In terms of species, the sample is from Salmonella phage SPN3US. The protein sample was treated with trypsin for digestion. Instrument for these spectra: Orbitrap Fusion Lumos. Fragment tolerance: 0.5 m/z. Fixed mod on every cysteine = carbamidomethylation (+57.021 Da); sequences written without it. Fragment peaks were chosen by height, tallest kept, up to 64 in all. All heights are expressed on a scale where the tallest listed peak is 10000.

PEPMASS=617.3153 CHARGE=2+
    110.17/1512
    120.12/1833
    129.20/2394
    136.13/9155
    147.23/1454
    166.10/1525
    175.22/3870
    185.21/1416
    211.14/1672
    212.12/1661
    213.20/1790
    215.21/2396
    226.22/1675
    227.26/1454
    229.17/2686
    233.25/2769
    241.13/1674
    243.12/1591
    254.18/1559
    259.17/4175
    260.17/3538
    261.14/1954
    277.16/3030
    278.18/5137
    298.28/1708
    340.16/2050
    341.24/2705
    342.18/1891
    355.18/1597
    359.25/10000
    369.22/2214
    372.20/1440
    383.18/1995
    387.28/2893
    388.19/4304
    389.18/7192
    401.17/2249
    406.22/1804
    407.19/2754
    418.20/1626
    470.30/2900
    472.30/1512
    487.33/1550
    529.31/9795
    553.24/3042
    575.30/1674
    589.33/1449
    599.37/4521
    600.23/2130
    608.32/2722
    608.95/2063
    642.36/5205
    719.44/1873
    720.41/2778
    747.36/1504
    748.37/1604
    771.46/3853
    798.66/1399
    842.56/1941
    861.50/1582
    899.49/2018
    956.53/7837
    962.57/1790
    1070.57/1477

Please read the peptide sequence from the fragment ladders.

The precursor at m/z 617.3153, charge 2+, has a neutral mass of 1232.616 Da.

Reading the y ions from the C-terminus, with water plus a proton (19.018) as the start:
y1 175.22: +156.20 = R
y3 359.25: +184.03 = a gap, perhaps A + L/I, or P + S
y4 472.30: +113.05 = L/I
y5 529.31: +57.01 = G
y6 642.36: +113.05 = L/I
y7 771.46: +129.10 = E
y8 842.56: +71.10 = A
y9 899.49: +56.93 = G
y10 956.53: +57.04 = G
y11 1070.57: +114.04 = N
Delta mass, final y ion to intact peptide (MH+): 163.05 = Y

Combined: YNGGAELGL{184.03}R. These steps give only the mass of each gap. Any L could be I.

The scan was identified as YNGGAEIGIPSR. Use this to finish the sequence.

184.03: PS, 184.085 by calculation
The peptide's calculated mass is 1232.615 Da.

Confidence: firm
Fragment ions: 359.25 [y3] | 529.31 [y5] | 956.53 [y10] | 642.36 [y6] | 278.18 [b2] | 175.22 [y1] | 771.46 [y7] | 608.32 [parent-H2O²⁺] | 341.24 [y3-H2O] | 899.49 [y9] | 842.56 [y8] | 575.30 [b6-NH3] | 472.30 [y4] | 1070.57 [y11]